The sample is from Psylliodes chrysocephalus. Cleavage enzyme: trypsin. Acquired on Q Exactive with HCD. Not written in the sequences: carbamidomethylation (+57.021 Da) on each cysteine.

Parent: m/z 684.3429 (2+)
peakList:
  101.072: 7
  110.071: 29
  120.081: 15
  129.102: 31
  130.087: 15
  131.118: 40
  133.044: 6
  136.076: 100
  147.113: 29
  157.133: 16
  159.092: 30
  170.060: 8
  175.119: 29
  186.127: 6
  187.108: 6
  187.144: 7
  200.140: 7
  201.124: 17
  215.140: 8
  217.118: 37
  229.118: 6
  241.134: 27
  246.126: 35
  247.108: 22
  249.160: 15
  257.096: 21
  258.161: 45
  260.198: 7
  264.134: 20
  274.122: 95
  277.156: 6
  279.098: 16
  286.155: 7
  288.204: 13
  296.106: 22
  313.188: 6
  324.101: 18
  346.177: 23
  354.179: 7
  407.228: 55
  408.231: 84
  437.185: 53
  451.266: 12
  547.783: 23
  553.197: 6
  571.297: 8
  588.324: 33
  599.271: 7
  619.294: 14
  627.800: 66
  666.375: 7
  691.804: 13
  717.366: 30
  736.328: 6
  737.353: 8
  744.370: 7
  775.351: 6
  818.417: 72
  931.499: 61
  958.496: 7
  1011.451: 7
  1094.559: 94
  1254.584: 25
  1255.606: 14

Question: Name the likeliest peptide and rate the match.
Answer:
1. ICYLTEHYLR (99%)

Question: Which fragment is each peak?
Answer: {"y1+": 175.119, "y2+": 288.204, "y3+": 451.266, "y4+": 588.324, "y5+": 717.366, "y6+": 818.417, "y7+": 931.499, "y8+": 1094.559, "y8++": 547.783, "y9+": 1254.584, "y9++": 627.800, "b2+": 274.122, "b3+": 437.185, "y4-NH3+": 571.297, "a2+": 246.126, "internal-LT-CO": 187.144, "internal-LT": 215.140, "internal-YL-CO": 249.160, "internal-YL": 277.156, "internal-CY-CO": 296.106, "internal-CY": 324.101, "H immonium": 110.071, "C(cam) immonium": 133.044, "Y immonium": 136.076}

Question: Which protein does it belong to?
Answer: Sulfide:quinone oxidoreductase, mitochondrial (PSYICH_LOCUS2567, A0A9P0CJX7), residues 194 to 203.

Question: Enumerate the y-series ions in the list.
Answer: y1, y2, y3, y4, y5, y6, y7, y8 and y9.

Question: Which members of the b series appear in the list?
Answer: b2 and b3.

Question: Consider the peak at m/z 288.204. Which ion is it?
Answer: m/z 288.204 is y2+: the last 2 residues (LR), charge 1+.